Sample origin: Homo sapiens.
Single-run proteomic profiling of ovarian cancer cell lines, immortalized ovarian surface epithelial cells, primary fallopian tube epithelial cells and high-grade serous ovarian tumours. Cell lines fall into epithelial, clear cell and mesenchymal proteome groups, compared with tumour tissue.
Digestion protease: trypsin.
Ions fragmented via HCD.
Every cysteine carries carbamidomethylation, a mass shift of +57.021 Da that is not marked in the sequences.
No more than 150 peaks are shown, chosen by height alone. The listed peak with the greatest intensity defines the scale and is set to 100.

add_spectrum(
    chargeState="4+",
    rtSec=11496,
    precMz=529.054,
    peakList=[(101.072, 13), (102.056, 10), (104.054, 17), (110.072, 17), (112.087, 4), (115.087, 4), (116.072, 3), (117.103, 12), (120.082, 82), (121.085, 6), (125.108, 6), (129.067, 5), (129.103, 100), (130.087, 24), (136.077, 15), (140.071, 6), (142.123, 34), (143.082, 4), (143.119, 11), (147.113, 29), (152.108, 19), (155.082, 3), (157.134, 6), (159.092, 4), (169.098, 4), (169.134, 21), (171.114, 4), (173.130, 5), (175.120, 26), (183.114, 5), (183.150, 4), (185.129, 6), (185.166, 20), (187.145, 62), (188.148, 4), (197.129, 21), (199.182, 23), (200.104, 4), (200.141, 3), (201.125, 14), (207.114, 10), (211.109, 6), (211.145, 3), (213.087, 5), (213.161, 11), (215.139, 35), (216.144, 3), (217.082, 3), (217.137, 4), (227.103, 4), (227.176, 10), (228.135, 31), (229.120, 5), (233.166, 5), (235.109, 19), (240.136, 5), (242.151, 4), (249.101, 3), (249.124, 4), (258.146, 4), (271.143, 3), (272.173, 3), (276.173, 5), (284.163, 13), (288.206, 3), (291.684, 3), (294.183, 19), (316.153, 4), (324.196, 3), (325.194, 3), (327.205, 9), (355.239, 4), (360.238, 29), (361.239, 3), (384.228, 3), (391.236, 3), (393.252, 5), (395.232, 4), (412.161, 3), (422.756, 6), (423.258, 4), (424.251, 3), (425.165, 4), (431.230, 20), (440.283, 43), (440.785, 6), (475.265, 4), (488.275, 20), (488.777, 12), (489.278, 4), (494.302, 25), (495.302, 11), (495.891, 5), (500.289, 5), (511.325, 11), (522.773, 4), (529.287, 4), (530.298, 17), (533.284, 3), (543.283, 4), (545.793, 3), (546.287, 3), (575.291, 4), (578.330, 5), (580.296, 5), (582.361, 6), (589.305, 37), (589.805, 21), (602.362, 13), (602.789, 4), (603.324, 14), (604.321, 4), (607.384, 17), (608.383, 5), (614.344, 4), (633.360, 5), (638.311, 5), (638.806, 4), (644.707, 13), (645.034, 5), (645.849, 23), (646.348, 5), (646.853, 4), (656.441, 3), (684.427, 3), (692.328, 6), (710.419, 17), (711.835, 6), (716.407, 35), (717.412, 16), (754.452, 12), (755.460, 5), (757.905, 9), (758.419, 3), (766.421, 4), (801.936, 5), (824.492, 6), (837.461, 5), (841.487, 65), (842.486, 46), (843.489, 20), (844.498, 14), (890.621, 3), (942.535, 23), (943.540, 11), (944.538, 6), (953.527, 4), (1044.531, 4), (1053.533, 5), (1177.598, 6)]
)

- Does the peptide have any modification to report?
  No, nothing to report.

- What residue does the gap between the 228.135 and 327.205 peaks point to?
  Observed 99.070, residue mass 99.068, matched to valine (V).

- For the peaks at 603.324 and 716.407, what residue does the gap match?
  Observed 113.083, residue mass 113.084, matched to leucine or isoleucine (L/I).

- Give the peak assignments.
  175.120 is y1 | 152.108 is y2^2+ | 360.238 is y3 | 475.265 is y4 | 159.092 is y4^3+ | 603.324 is y5 | 716.407 is y6 | 422.756 is y7^2+ | 488.275 is y8^2+ | 545.793 is y9^2+ | 1177.598 is y10 | 589.305 is y10^2+ | 645.849 is y11^2+ | 766.421 is y13^2+ | 801.936 is y14^2+ | 837.461 is y15^2+ | 228.135 is b2 | 327.205 is b3 | 440.283 is b4 | 511.325 is b5 | 582.361 is b6 | 710.419 is b7 | 580.296 is y10-18^2+ | 757.905 is y13-17^2+ | 211.109 is b2-17 | 494.302 is b5-17 | 200.141 is a2 | 316.153 is int LSD | 384.228 is int LAAQ | 101.072 is imm(Q) | 104.054 is imm(M) | 112.087 is imm(R-17) | 361.239 is y3 13C | 423.258 is y7^2+ 13C | 488.777 is y8^2+ 13C | 489.278 is y8^2+ 13C2 | 495.302 is b5-17 13C | 589.805 is y10^2+ 13C | 646.348 is y11^2+ 13C | 646.853 is y11^2+ 13C2 | 717.412 is y6 13C

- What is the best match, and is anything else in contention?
  VQVLAAQLLSDMKLQDGKR
Assignment confidence: 0.99

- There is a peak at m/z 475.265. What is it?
  m/z 475.265 corresponds to y4, i.e. the last 4 residues (DGKR), charge 1+.

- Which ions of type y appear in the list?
  y1, y2, y3, y4, y5, y6, y7, y8, y9, y10, y11, y13, y14 and y15.